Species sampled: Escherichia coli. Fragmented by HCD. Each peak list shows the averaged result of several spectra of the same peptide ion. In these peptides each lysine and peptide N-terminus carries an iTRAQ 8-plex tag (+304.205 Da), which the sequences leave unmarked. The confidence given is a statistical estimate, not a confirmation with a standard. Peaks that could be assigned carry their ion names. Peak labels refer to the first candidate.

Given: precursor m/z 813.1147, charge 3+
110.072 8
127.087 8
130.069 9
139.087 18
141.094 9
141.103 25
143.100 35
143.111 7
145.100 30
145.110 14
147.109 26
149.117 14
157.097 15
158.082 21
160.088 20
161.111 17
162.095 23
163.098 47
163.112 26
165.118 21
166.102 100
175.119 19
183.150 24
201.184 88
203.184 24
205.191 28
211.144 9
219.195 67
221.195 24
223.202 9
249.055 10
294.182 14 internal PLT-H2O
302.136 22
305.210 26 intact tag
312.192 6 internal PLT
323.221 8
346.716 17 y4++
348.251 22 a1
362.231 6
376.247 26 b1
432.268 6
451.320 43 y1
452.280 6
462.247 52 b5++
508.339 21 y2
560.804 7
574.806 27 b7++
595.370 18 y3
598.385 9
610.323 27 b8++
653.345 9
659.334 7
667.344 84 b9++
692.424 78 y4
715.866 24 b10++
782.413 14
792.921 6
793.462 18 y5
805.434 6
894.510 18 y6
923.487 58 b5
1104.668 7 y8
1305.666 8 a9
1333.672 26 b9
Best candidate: AFREDPQANPLTTPSGK
Confidence in the match: secure, 99%
Modified residues: only the fixed ones | Calculated mass: 2436.3222 Da | Protein match: Dimethyl sulfoxide reductase DmsA (dmsA, P18775) | Order taken from the database: F2-D5, P6-Q7